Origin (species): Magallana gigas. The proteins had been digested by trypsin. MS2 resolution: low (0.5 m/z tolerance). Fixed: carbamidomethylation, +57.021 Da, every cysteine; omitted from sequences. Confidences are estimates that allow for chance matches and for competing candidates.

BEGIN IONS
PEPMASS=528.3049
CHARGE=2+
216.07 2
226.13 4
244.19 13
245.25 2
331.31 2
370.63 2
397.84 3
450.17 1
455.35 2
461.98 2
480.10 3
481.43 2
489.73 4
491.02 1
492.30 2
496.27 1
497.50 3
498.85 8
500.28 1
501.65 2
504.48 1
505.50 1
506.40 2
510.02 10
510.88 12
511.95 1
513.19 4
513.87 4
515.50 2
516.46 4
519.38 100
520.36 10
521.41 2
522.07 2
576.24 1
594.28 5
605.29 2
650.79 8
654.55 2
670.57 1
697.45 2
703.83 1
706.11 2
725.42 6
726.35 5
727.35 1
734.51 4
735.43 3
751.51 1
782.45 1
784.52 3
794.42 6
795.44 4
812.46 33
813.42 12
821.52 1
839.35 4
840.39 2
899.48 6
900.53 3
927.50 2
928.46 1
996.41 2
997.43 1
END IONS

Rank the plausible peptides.
1) RPLINMSPK, near certain

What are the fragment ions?
244.19 = y2; 331.31 = y3; 519.38 = precursor-18^2+; 594.28 = b5; 725.42 = b6; 794.42 = b7-18; 812.46 = b7; 813.42 = b7 isotope; 899.48 = y8; 900.53 = y8 isotope